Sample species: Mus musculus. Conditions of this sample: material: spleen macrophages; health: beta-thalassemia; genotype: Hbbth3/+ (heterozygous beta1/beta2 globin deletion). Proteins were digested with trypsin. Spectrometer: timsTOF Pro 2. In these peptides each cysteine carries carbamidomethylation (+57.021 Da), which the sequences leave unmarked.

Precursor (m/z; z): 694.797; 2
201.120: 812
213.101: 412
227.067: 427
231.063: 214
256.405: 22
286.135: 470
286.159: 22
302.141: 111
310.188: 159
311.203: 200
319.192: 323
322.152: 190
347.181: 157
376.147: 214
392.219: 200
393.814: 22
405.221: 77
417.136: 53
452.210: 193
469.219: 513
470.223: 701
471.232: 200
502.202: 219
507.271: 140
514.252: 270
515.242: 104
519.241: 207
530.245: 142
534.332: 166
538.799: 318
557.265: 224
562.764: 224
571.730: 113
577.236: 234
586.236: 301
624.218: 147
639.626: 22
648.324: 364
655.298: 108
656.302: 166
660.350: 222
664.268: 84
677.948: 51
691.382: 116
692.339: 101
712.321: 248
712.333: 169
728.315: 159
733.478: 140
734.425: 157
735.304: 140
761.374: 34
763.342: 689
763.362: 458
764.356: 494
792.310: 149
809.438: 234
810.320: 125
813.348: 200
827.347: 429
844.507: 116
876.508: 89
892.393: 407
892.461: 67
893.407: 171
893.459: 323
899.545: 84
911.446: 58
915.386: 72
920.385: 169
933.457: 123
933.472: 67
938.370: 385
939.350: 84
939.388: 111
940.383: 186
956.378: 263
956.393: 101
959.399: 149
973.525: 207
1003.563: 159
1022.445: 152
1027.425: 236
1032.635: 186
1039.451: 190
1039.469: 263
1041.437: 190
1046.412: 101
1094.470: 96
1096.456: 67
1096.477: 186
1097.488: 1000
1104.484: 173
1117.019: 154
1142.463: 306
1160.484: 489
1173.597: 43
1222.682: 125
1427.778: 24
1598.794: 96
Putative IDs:
1) DIGFEDGWFM[+15.9949]R 99%
PTMs: oxidation on M10
Theoretical neutral mass: 1387.5867 Da
Share of listed intensity explained: 27%
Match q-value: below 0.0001
From protein: Lysosomal phospholipase A and acyltransferase (Pla2g15, Q8VEB4)
Location: 301-311
Precursor neutral mass: 1387.579 Da
Residues the ladder does not order: D1-I2, M10-R11
Interpreted peaks: 201.120 a2+; 286.135 b3+; 322.152 y2+; 405.221 y3-CH4SO+; 469.219 y3+; 571.730 y9-H2O++; 648.324 y5-CH4SO+; 655.298 y4+; 712.321 y5+; 810.320 y6-NH3+; 827.347 y6+; 892.393 y7-CH4SO+; 920.385 b8+; 938.370 y7-H2O+; 939.350 y7-NH3+; 956.393 y7+; 1096.477 y9-CH4SO+; 1142.463 y9-H2O+; 1160.484 y9+